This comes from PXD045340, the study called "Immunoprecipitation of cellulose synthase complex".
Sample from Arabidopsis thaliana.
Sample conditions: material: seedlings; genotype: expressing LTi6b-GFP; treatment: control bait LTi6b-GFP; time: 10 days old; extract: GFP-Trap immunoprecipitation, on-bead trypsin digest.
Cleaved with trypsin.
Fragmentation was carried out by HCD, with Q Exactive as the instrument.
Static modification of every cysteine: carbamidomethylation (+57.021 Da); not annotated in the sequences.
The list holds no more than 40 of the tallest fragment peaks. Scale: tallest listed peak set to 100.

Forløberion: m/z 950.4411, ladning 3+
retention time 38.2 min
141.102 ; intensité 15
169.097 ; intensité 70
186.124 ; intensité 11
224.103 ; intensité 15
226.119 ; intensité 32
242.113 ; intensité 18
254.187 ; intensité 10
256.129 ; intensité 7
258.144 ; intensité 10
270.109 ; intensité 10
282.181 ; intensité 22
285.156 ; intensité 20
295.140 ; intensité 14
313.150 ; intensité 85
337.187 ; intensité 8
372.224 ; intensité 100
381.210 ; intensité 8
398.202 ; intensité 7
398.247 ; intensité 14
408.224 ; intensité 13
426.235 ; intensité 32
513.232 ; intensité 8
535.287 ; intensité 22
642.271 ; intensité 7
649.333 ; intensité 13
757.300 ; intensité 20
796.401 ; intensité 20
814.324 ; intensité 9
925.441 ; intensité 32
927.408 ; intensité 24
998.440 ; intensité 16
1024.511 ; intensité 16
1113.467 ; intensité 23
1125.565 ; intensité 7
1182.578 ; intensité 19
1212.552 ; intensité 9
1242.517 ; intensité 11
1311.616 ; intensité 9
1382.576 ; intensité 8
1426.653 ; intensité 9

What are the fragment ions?
141.102 = PA-CO internal; 169.097 = PA internal; 224.103 = b3-H2O; 226.119 = PQ internal; 242.113 = b3; 256.129 = SPA internal; 258.144 = y2-NH3; 270.109 = PGD internal; 282.181 = PAI internal; 285.156 = a4; 295.140 = b4-H2O; 313.150 = b4; 372.224 = y3; 398.202 = PGDK internal; 408.224 = b5-H2O; 426.235 = b5; 513.232 = PGDKD internal; 535.287 = y4; 642.271 = PGDKDE internal; 649.333 = y5; 796.401 = y6; 925.441 = y7; 1024.511 = y8; 1125.565 = y9; 1182.578 = y10; 1212.552 = y22^2; 1311.616 = y11; 1426.653 = y12

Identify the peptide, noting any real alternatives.
* GSPAIPGDKDEDGLADEGTVEFNYPQK | 0.99

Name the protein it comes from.
Cellulose synthase A catalytic subunit 3 [UDP-forming] (CESA3, Q941L0), residues 74 to 100; it is shared, with other genes numbering 1.

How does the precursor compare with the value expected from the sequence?
Using the theoretical m/z of 950.4419, one obtains an error of -0.9 ppm.